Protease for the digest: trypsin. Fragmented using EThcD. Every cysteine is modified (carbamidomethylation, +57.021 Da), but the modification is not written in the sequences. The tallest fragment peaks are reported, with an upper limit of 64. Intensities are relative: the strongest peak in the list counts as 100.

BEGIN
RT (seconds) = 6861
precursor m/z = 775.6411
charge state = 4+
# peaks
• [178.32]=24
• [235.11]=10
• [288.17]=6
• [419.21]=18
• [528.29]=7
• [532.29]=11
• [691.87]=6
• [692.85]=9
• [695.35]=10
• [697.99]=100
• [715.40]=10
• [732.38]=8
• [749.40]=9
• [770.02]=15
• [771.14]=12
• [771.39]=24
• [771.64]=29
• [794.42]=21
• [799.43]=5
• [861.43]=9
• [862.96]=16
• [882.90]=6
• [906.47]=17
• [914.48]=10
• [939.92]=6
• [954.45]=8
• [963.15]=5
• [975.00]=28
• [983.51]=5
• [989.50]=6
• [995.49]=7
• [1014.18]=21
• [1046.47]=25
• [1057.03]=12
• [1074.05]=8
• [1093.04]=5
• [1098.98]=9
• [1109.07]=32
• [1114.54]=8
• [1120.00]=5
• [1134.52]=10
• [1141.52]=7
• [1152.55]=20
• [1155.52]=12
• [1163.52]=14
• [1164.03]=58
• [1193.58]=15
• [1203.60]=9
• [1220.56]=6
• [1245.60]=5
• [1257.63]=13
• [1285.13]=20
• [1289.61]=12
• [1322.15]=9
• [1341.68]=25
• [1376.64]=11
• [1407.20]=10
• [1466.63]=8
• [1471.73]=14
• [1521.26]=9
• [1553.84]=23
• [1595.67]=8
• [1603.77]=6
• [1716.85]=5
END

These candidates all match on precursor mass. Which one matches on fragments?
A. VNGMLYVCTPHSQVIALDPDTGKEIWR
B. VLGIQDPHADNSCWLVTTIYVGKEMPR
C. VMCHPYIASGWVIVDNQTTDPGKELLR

A, namely VNGMLYVCTPHSQVIALDPDTGKEIWR.

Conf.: near certain, 99%
Matched peaks:
771.64  precursor-NH3++++ isotope
975.00  z(17)++
1341.68  z(23)++
771.39  precursor-NH3++++
794.42  c(7)
1285.13  z(22)++
1152.55  c(10)
419.21  c(4)
906.47  z(16)++
862.96  z(15)++
1193.58  c(22)++
1471.73  c(26)++
1257.63  c(23)++
1289.61  c(11)
1057.03  c(19)++
771.14  precursor-H2O++++
532.29  c(5)
1376.64  c(12)
715.40  z(5)
1407.20  z(24)++
695.35  c(6)
914.48  y(16)++
692.85  z(12)++
1203.60  z(21)++
1322.15  c(24)++
749.40  z(13)++
1074.05  z(19)++
954.45  c(8)
1114.54  c(20)++
995.49  z(26)+++
989.50  z(8)+H
1603.77  c(14)
288.17  c(3)
1716.85  c(15)